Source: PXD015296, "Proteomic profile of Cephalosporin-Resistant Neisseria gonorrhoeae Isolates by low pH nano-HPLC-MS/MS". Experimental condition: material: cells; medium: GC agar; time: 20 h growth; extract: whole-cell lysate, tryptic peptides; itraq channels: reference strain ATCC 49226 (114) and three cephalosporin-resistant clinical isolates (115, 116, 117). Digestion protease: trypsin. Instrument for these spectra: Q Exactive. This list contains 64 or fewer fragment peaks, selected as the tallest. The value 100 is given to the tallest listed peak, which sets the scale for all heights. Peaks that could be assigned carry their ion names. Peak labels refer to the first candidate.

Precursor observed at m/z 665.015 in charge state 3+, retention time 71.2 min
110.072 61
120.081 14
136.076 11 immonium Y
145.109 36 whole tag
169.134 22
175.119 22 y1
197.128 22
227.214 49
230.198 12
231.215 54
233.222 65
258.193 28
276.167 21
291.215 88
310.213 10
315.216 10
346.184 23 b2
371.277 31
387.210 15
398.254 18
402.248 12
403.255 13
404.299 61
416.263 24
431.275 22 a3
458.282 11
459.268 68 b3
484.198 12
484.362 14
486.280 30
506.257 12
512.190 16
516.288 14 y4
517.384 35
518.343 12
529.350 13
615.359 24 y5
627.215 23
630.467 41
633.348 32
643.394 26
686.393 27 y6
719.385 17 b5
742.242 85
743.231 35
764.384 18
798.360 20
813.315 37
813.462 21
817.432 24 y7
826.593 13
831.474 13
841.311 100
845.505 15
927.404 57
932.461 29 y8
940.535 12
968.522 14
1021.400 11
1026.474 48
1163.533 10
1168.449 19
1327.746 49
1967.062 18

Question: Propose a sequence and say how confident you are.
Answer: (+144.10)-SNIPYTQLDMAVVQNR
Probability correct: 0.99

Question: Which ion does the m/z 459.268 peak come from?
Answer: The ion observed at m/z 459.268 is b3. It represents the first 3 residues (SNI), charge 1+.